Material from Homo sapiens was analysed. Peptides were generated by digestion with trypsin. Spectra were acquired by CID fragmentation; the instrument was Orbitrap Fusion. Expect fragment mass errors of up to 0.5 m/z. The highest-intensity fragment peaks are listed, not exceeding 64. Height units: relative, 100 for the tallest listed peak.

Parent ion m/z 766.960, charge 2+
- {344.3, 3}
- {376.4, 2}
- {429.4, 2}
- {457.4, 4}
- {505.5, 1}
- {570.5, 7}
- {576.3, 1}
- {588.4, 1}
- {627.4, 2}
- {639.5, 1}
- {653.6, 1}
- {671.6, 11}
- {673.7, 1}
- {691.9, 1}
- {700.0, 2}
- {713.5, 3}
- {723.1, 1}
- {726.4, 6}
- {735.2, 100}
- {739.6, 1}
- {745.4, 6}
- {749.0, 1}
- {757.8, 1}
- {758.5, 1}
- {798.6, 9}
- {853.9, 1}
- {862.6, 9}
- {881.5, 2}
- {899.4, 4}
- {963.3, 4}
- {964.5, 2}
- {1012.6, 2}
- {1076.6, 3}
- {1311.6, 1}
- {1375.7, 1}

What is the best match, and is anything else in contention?
[TMT6plex]-NLLTPLM[Oxidation]EK[TMT6plex] - 99%

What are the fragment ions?
  376.4 y1+
  862.6 y5+
  1076.6 y7+
  344.3 b1+
  457.4 b2+
  570.5 b3+
  671.6 b4+

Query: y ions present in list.
y1, y5 and y7.

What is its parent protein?
Exportin-T (XPOT, O43592), residues 619 to 627.

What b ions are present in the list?
b1, b2, b3 and b4.

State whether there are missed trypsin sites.
No.